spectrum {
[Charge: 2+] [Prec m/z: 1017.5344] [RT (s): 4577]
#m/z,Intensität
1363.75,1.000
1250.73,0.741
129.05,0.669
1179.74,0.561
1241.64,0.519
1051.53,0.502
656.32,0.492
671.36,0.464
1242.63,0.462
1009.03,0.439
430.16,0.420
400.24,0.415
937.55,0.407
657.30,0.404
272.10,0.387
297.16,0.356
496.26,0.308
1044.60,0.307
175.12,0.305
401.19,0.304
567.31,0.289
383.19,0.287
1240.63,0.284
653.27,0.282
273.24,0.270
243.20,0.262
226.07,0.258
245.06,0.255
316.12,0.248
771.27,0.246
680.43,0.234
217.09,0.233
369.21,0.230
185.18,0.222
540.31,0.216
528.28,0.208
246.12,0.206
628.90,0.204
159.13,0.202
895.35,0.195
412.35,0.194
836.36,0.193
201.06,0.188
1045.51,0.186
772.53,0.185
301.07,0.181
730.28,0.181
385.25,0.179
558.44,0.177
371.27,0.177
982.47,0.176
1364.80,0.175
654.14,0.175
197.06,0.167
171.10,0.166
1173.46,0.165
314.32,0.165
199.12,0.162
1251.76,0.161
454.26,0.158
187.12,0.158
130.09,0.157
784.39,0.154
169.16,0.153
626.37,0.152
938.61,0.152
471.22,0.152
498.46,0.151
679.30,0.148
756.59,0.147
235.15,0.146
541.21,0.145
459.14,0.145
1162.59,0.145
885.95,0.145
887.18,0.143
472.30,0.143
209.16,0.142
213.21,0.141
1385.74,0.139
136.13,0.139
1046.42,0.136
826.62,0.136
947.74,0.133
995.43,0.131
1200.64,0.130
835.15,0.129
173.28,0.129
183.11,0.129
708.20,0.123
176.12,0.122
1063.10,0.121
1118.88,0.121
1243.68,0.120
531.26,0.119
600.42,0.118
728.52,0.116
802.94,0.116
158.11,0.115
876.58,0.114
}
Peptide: DEANKLLAQNTGVIASFSR
Est. probability: 99%
Alternatives: none found
Modifications: none
Chemical formula: C87H144N26O30
Calculated monoisotopic mass: 2033.0542 Da
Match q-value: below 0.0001
Source protein: Fructose-bisphosphate aldolase class 1 (MSMEG_3507, A0QY23)
Protein's organism: Mycolicibacterium smegmatis
Measured neutral mass: 2033.054 Da
Residues whose order the peaks leave open: D1-E2, K5-L6, G12-V13, S16-S18
Annotated peaks: {"158.11": "y1-17", "175.12": "y1", "217.09": "a2", "245.06": "b2", "316.12": "b3", "430.16": "b4", "496.26": "y4", "567.31": "y5", "653.27": "b6-18", "671.36": "b6", "680.43": "y6", "784.39": "b7", "802.94": "y15^2", "836.36": "y8", "937.55": "y9", "938.61": "y9 iso1", "1051.53": "y10", "1162.59": "y11-17", "1179.74": "y11", "1250.73": "y12", "1251.76": "y12 iso1", "1363.75": "y13", "1364.80": "y13 iso1"}

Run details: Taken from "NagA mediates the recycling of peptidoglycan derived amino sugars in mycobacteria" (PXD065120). Source organism: Mycolicibacterium smegmatis. Sample conditions: material: whole cells; medium: Middlebrook 7H9; time: mid-exponential phase (OD600 0.8); genotype: nagA deletion mutant. Protease for the digest: trypsin. The data come from Orbitrap Fusion. The fragment scans are low resolution (about ±0.5 m/z).